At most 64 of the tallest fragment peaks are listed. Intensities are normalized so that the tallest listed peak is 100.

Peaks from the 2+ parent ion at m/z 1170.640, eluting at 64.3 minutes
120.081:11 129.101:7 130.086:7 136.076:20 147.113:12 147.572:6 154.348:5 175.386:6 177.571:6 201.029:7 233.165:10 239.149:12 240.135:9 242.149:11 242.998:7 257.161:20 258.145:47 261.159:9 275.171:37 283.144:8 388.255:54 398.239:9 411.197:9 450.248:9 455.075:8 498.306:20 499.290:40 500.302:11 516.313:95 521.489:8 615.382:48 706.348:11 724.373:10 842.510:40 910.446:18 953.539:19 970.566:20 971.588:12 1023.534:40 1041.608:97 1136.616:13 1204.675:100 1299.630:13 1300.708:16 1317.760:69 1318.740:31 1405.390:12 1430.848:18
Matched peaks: 147.113 y1 | 275.171 y2 | 388.255 y3 | 516.313 y4 | 615.382 y5 | 842.510 y7 | 970.566 y8 | 1041.608 y9 | 1204.675 y10 | 1317.760 y11 | 1430.848 y12 | 261.159 b2 | 724.373 b6 | 910.446 b7 | 1023.534 b8 | 1136.616 b9 | 129.101 y1-H2O | 130.086 y1-NH3 | 257.161 y2-H2O | 258.145 y2-NH3 | 498.306 y4-H2O | 499.290 y4-NH3 | 953.539 y8-NH3 | 706.348 b6-H2O | 233.165 a2 | 242.149 internal QI | 120.081 imm(F) | 136.076 imm(Y)
Peptide call: IFYATQWLLYAQNLVQIQK
Estimated confidence: 99%
Formula: C113H170N26O28 | Matched intensity: 82% | Protein match: Ribitol-5-phosphate xylosyltransferase 1 (RXYLT1, Q9Y2B1) | Protein positions: 174-192 | Protein's organism: Homo sapiens | Order taken from the database: I1-F2, Y3-Q6, N13-L14

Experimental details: In terms of species, the sample is from Homo sapiens. Protein digestion was performed with trypsin. The technique used to fragment the peptides was HCD.